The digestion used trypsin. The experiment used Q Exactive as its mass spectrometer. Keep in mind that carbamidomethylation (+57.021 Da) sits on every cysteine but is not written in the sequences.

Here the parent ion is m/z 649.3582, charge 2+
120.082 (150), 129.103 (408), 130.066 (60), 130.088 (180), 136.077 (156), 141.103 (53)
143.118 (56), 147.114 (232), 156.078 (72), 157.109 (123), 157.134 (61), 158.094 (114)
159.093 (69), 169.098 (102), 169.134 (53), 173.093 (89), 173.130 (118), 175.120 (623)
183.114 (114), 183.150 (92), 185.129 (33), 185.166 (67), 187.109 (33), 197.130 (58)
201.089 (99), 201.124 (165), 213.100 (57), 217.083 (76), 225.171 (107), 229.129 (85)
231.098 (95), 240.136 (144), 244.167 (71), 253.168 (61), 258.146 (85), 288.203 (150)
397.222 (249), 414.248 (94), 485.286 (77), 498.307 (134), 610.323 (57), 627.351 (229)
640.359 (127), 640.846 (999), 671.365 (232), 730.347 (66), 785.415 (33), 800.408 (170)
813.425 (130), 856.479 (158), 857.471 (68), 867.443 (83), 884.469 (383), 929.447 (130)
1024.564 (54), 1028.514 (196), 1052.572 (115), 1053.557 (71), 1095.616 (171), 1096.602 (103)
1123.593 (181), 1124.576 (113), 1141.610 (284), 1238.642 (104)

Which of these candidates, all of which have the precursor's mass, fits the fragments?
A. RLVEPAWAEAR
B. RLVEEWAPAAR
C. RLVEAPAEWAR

Select B (RLVEEWAPAAR). Matched ions (b and y): 8 for A, 14 for B and 8 for C.

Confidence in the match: 99%
Peak annotations: 640.846 = parent-NH3^2, 175.120 = y1, 884.469 = b7, 1141.610 = y10, 397.222 = y4-NH3, 671.365 = y6, 627.351 = b5, 1028.514 = y9, 1123.593 = b10, 800.408 = y7, 240.136 = internal-APA, 498.307 = b4, 929.447 = y8, 813.425 = b6, 640.359 = parent-H2O^2, 157.109 = y1-H2O, 1052.572 = b9, 158.094 = y1-NH3, 1124.576 = y10-NH3, 169.098 = internal-AP, 414.248 = y4, 229.129 = y2-NH3, 867.443 = b7-NH3, 485.286 = y5, 159.093 = W immonium, 253.168 = b2-NH3, 610.323 = b5-NH3, 1024.564 = a9, 141.103 = internal-AP-CO